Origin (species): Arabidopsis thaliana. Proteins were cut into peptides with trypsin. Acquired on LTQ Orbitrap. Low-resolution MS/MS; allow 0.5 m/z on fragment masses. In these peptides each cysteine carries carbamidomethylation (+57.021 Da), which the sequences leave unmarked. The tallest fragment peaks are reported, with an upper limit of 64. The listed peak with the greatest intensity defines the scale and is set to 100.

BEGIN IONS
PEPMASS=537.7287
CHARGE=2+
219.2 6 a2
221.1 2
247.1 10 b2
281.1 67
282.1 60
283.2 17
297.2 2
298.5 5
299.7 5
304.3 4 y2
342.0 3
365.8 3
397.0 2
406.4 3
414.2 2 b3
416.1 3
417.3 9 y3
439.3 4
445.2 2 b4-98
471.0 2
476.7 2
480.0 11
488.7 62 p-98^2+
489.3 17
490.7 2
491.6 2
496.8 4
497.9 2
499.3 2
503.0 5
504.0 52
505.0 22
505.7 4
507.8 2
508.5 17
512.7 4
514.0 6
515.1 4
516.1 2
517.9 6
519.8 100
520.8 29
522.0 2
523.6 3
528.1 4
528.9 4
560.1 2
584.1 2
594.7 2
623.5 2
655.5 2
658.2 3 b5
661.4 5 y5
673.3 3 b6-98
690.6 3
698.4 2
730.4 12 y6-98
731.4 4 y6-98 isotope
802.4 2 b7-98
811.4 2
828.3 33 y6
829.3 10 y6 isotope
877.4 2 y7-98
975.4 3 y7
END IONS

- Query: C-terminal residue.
  Arginine, R.

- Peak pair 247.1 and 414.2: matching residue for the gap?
  A residue mass of 167.0, that of serine (S) with phosphorylation, matches the observed gap of 167.1.

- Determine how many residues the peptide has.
  8 residues.

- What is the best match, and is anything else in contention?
  #1 VFS[Phospho]EDLER (near certain)

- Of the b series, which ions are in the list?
  b2, b3 and b5.

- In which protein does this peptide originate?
  Putative cyclic nucleotide-gated ion channel 15 (CNGC15, Q9SL29), residues 56 to 63; it is shared, with other genes numbering 1.

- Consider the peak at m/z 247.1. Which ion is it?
  That peak, m/z 247.1, is b2: the first 2 residues (VF), charge 1+.